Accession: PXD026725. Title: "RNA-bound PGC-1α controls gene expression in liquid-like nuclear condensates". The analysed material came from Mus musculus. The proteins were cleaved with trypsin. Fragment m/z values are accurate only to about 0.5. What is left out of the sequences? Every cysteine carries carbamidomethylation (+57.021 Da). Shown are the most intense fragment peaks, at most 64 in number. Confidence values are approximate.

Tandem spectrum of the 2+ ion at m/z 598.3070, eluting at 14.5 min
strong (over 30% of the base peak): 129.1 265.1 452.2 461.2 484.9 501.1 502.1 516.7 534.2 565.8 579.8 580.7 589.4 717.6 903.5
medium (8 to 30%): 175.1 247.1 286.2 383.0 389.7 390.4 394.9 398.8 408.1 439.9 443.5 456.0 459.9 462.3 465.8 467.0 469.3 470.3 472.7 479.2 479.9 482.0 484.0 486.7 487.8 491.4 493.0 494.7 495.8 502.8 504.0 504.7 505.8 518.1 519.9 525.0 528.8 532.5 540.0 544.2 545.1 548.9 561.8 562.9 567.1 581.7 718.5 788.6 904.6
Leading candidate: EYDAQKASKR (99%)
PTMs: none
Theoretical neutral mass: 1194.5993 Da
Precursor mass error: +0.1 ppm
Share of listed intensity explained: 27%
Cleavages seen: 7 of 9
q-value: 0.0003
Species: Mus musculus
Precursor neutral mass: 1194.599 Da
Residues whose order the peaks leave open: Q5-K6, S8-K9
Fragment ions: 175.1 (y1); 265.1 (a2); 286.2 (y2-NH3 or y5-H2O++); 390.4 (y3); 394.9 (y7++ or b7-H2O++); 408.1 (b3); 452.2 (y8++); 461.2 (y4); 479.2 (b4); 534.2 (y9++); 717.6 (y6); 718.5 (y6 iso1); 788.6 (y7); 903.5 (y8); 904.6 (y8 iso1)